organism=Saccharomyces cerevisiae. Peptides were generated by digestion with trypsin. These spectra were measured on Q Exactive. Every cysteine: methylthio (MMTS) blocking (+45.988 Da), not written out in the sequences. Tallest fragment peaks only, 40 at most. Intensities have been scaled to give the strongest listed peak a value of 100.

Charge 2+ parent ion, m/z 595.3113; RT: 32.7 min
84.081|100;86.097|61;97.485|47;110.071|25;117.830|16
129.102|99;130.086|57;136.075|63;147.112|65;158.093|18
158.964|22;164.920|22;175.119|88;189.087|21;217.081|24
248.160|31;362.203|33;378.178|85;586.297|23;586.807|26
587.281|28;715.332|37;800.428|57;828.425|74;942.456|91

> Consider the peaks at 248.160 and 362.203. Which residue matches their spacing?
The two peaks differ by 114.043; this matches asparagine (N), residue mass 114.043.

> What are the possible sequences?
SEVRDQINTK
Confidence: almost certain

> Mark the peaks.
84.081 is immonium K-17; 86.097 is immonium L/I; 129.102 is y1-18; 130.086 is y1-17; 147.112 is y1; 189.087 is a2; 217.081 is b2; 248.160 is y2; 362.203 is y3; 586.297 is prec-18^2; 586.807 is prec-17^2; 587.281 is b5; 715.332 is b6; 800.428 is a7; 828.425 is b7; 942.456 is b8